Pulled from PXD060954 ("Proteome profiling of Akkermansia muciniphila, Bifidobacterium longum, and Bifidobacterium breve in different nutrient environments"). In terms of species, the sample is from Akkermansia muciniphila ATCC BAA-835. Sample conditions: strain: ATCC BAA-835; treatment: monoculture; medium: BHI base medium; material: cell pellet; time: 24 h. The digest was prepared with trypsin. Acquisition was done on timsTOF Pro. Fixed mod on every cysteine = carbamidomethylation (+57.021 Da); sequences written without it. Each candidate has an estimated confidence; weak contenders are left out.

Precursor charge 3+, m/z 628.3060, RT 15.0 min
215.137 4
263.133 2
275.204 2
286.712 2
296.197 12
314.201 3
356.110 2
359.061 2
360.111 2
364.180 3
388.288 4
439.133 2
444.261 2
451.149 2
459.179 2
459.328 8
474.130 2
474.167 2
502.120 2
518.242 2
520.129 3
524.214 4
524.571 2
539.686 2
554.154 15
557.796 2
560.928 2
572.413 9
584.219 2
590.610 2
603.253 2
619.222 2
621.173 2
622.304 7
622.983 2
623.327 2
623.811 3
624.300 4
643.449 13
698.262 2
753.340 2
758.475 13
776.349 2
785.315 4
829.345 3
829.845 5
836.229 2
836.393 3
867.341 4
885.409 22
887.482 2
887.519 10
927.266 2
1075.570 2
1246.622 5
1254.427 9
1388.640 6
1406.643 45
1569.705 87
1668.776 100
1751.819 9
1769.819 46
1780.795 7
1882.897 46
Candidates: {"ITVYCDDEEDALALKK": "99%"}
Modified residues: only the fixed ones
Molecular formula: C81H131N19O30S
Calculated monoisotopic mass: 1881.9030 Da
Intensity explained: 84%
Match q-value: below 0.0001
From protein: Ribosomal L11 methyltransferase (Amuc_1619, B2ULZ5)
Protein positions: 40-55
Species: Akkermansia muciniphila
Observed mass: 1881.896 Da
Residues the ladder does not order: none
Assignments:
mz,ion
275.204,y2
388.288,y3
459.328,y4
572.413,y5
286.712,y5 2+
643.449,y6
758.475,y7
887.519,y8
444.261,y8 2+
1246.622,y11
623.811,y11 2+
1406.643,y12
1569.705,y13
1668.776,y14
1769.819,y15
885.409,y15 2+
590.610,y15 3+
215.137,b2
867.341,b7
1388.640,y12-H2O
776.349,y13-H2O 2+
1751.819,y15-H2O
296.197,b3-H2O
622.304,precursor-H2O 3+
1882.897,precursor
520.129,int CDDE
524.214,int TVYC
554.154,int YCDD